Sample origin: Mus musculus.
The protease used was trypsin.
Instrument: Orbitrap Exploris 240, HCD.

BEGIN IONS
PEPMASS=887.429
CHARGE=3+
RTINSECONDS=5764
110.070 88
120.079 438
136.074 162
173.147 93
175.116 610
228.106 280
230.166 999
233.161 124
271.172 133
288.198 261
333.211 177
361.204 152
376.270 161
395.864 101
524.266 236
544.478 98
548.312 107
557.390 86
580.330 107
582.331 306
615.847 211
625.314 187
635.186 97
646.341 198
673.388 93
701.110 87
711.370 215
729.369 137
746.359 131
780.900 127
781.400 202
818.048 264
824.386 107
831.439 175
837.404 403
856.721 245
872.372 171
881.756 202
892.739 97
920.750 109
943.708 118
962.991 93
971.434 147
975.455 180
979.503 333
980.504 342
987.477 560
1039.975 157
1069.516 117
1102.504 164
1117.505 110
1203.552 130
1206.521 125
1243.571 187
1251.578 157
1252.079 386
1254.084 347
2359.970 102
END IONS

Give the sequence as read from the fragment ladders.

Precursor (3+) at m/z 887.429: neutral mass 2659.265 Da.

y series, read from the C-terminus, starting from water plus a proton (19.018):
y1 175.116: +156.098 = R
y2 288.198: +113.082 = L/I
y4 582.331: +294.133 = a mass that would fit F + F
y5 711.370: +129.039 = E
y7 987.477: +276.107 = possibly E + F (order not shown)
y8 1102.504: +115.027 = D
y9 1203.552: +101.048 = T
From the end of the y ladder to the whole peptide (MH+): 1456.72 = residues not identified by this step

b ions read from the N-terminal end; the starting point is a proton (1.007):
b1 361.204: +360.197 = M with the terminal +229.16
b2 524.266: +163.062 = Y
b3 625.314: +101.048 = T
b5 872.372: +247.058 = possibly C(+57.02) + S (order not shown)
b6 971.434: +99.062 = V

b 971.434 plus y 1203.552 differs from the neutral mass plus two protons by 486.29 = possibly E + K(+229.16) (order not shown)

These steps get as far as [TMT6plex]-MYT[247.058]V[486.29]TD[276.107]E[294.133]LR, leaving the gaps open. L stands for leucine or isoleucine, which have the same mass.

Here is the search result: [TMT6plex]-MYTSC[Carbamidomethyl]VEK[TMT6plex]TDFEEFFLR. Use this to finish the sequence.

247.058 = SC[Carbamidomethyl] (calculated 247.063)
486.29 = EK[TMT6plex] (calculated 486.300)
276.107 = FE (calculated 276.111)
294.133 = FF (calculated 294.137)
Calculated mass 2659.307 Da; observed 2659.265 Da.

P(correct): 99%
Ions assigned: {"120.079": "immonium F", "136.074": "immonium Y", "175.116": "y1", "230.166": "whole tag", "271.172": "y2-NH3", "288.198": "y2", "333.211": "a1", "361.204": "b1", "524.266": "b2", "582.331": "y4", "625.314": "b3", "711.370": "y5", "729.369": "b8(2+)", "780.900": "y10(2+)", "781.400": "y10(2+) isotope", "837.404": "b10(2+)", "872.372": "b5", "881.756": "precursor-NH3(3+)", "971.434": "b6", "975.455": "b12(2+)", "987.477": "y7", "1039.975": "b13(2+)", "1102.504": "y8", "1203.552": "y9", "1243.571": "b16(2+)"}